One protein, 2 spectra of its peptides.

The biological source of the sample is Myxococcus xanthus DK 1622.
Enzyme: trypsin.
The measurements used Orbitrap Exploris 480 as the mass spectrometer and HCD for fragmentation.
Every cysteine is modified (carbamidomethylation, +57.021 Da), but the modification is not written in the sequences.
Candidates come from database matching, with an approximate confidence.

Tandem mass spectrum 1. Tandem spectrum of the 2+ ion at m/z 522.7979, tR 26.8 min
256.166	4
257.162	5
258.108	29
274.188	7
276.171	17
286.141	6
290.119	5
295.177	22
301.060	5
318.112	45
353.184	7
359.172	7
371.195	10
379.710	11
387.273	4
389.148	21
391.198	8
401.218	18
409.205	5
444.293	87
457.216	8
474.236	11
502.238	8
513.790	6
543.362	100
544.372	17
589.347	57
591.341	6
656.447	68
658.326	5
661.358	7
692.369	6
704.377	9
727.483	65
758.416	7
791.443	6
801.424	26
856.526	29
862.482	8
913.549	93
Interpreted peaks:
* 274.188 = y2
* 387.273 = y3
* 444.293 = y4
* 543.362 = y5
* 656.447 = y6
* 727.483 = y7
* 856.526 = y8
* 913.549 = y9
* 318.112 = b3
* 389.148 = b4
* 502.238 = b5
* 658.326 = b7
* 257.162 = y2-17
* 290.119 = a3
* 474.236 = a5
* 513.790 = p-18^2
* 258.108 = internal GEA
* 371.195 = internal GEAL
Interpretation: MGEALVGLVR
How sure: secure
Competing matches: none found

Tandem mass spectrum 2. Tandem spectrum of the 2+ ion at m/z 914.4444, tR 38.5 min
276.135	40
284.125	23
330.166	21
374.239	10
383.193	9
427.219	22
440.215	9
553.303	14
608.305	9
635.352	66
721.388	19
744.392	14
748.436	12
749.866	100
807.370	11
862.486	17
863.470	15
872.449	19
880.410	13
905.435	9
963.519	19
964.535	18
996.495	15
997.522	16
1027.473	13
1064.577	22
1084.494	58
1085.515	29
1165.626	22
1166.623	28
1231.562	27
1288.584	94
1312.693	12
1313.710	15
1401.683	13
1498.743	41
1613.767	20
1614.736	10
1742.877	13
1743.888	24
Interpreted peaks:
* 374.239 = y4
* 880.410 = y8
* 1027.473 = y9
* 1084.494 = y10
* 1231.562 = y11
* 1288.584 = y12
* 1401.683 = y13
* 749.866 = y14^2
* 1613.767 = y15
* 807.370 = y15^2
* 330.166 = b3
* 427.219 = b4
* 744.392 = b7
* 905.435 = p-18^2
* 383.193 = internal DPIG
Interpretation: TLDPIGFGFEDFDGLGK
How sure: secure
Competing matches: none found
Looks chimeric with: FQPAPADGVLPEGFFTTTNLPTYVR (3+, m/z 913.47): b2 276.135, y5 635.352, y6 748.436, y9 1064.577, y10 1165.626, y11 1312.693, y15 1742.877

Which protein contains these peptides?
Uncharacterized protein (MXAN_5488, Q1D142).

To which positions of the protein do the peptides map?
TLDPIGFGFEDFDGLGK (449-465), MGEALVGLVR (546-555).

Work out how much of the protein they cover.
The coverage comes to 27 of 568 residues, or 5%.